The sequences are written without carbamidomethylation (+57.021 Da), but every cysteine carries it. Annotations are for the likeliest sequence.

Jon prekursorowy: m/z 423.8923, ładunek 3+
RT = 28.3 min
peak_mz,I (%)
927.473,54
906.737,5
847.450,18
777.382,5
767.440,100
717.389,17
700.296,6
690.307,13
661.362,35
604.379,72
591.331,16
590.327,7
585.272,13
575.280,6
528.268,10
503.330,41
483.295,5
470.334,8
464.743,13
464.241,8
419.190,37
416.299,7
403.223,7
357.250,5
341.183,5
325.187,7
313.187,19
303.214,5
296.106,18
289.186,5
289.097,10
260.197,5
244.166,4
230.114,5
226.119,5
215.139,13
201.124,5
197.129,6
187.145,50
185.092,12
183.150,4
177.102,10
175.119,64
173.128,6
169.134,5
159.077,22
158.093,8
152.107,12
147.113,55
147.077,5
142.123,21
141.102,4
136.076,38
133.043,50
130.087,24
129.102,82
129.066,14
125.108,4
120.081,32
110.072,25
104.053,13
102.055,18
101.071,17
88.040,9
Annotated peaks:
175.119	y(1) +R
303.214	y(2) +K
416.299	y(3) +L
503.330	y(4) +S
604.379	y(5) +T
767.440	y(6) +Y
927.473	y(7) +C
464.241	y(7)^2
528.268	y(9)^2 +GA
215.139	b(2) +LT
158.093	y(1)-NH3
197.129	b(2)-H2O
325.187	b(4)-H2O
187.145	a(2)
244.166	a(3)
230.114	TGA internal
289.097	GAC internal
133.043	imm. C(cam)
136.076	imm. Y
Peptide: LTGACYTSLKR, 99%
Precursor error: +0.3 ppm | From protein: Fibrillin-2-like (A0A3Q0KBG5) | Protein's organism: Schistosoma mansoni | Precursor neutral mass: 1268.655 Da | Residues the ladder does not order: L1-T2, G3-A4

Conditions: Taxon: Schistosoma mansoni. Proteins were digested with trypsin.